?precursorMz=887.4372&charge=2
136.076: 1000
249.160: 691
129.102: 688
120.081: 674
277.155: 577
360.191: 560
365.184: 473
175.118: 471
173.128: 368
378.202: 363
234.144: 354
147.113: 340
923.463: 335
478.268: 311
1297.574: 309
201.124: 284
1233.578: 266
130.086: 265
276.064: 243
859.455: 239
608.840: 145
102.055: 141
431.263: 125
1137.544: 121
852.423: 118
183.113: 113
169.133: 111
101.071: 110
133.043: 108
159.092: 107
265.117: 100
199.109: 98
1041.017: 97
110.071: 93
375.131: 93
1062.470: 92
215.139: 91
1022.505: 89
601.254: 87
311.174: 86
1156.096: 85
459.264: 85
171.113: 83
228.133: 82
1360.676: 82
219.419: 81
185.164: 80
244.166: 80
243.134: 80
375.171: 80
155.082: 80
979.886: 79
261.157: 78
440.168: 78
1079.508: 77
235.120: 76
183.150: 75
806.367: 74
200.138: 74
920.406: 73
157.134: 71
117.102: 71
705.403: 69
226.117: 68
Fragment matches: [(129.10, "y1-H2O"), (130.09, "y1-NH3"), (133.04, "immonium C(cam)"), (136.08, "immonium Y"), (147.11, "y1"), (171.11, "int VA"), (173.13, "int TV-CO"), (183.11, "int TV-H2O"), (200.14, "int NI-CO"), (201.12, "int TV"), (228.13, "int NI"), (234.14, "y2"), (249.16, "a2"), (265.12, "int YT"), (276.06, "int C[+57.0215]D"), (277.16, "b2"), (360.19, "b3-H2O"), (365.18, "y3"), (375.13, "int VC[+57.0215]D"), (375.17, "int M[+15.9949]NI"), (378.20, "b3"), (459.26, "b4-H2O"), (478.27, "y4"), (705.40, "y6"), (852.42, "y7"), (923.46, "y8"), (1137.54, "y10"), (1297.57, "y11")]
Proposed peptides:
#1 LYTVC[+57.0215]DVAM[+15.9949]NIIMSK (confident, 99%)
Chemical formula: C76H128N18O24S3
Calculated mass: 1772.8511 Da
Precursor mass error: +4.9 ppm
Order not fixed by the main ion series: L1-Y2, D6-V7, N10-I11

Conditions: Species sampled: Homo sapiens. Conditions of this sample: strain: primary erythroid progenitor (CFU-E) cells; material: whole cell lysate; clinical group: healthy donor; treatment: unstimulated, growth factor deprived; method: label-free LC-MS/MS, Q Exactive. The proteins underwent trypsin digestion. Fragmentation was carried out by HCD.